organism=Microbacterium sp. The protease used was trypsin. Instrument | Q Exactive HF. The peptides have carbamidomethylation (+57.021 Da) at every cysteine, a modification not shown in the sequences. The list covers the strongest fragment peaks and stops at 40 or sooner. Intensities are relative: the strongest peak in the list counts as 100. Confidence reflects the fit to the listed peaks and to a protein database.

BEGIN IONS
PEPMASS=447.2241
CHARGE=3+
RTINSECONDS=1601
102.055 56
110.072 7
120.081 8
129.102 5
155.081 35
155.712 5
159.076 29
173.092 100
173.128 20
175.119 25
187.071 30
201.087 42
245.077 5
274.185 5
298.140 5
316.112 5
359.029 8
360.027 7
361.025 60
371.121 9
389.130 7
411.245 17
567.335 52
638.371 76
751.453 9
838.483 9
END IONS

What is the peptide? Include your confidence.
AEDADSIAGVHVR (confident)

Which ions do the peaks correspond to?
imm(E) (102.06) | imm(H) (110.07) | DA-CO internal (159.08) | a2+ (173.09) | y1+ (175.12) | DA internal (187.07) | b2+ (201.09) | ED internal (245.08) | y2+ (274.19) | b3+ (316.11) | DADS internal (389.13) | y3+ (411.25) | y5+ (567.34) | y6+ (638.37) | y7+ (751.45) | y8+ (838.48)

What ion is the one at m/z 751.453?
At m/z 751.453 the ion is y7+, which denotes the last 7 residues (IAGVHVR), charge 1+.

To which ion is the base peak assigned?
That's a2+ at m/z 173.092, in other words the first 2 residues (AE), charge 1+, minus CO.